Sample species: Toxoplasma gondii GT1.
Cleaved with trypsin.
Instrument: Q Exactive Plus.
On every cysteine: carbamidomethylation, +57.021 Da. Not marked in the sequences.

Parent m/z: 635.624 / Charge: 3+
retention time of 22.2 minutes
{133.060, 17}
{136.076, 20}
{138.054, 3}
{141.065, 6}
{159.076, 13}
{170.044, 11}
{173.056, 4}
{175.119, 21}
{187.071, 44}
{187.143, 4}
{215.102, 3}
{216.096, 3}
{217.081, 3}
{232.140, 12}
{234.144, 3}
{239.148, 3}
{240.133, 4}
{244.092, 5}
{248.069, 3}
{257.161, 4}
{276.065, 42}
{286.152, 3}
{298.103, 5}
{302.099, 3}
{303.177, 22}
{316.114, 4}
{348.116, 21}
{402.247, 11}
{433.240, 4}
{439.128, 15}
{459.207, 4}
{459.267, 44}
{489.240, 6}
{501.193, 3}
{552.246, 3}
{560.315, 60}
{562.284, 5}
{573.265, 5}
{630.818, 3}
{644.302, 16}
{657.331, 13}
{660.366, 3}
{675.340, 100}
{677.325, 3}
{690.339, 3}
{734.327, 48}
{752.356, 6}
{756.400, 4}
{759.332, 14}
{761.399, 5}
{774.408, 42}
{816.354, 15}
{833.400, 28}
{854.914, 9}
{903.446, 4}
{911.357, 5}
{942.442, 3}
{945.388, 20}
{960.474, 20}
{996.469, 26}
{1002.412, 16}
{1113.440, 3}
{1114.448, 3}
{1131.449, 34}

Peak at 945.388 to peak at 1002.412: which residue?
The residue matching the gap of 57.024 is glycine (G), residue mass 57.021.

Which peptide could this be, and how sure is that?
KQSNDADGEGEVDTGVAGR
Assignment confidence: 0.99
Close rivals: none found

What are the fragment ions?
141.065: int. TG-H2O; 159.076: int. TG; 173.056: int. DG; 175.119: y1; 187.071: int. DA; 215.102: int. VD; 216.096: int. QS; 217.081: int. DT; 232.140: y2; 239.148: b2-H2O; 240.133: b2-NH3; 244.092: int. ADG; 257.161: b2; 286.152: y3-NH3; 298.103: int. EGE-H2O; 302.099: int. DAD; 303.177: y3; 316.114: int. EGE; 402.247: y4; 459.267: y5; 560.315: y6; 573.265: b5; 644.302: b6; 657.331: y7-H2O; 675.340: y7; 756.400: y8-H2O; 759.332: b7; 774.408: y8; 816.354: b8; 903.446: y9; 945.388: b9; 960.474: y10; 1002.412: b10; 1113.440: b11-H2O; 1114.448: b11-H2O+i; 1131.449: b11
Probably co-isolated: DCYVGDEAQSK, 2+, precursor 636.26. Ions: 234.144: y2; 276.065: b2; 433.240: y4; 439.128: b3; 562.284: y5; 734.327: y7; 833.400: y8; 996.469: y9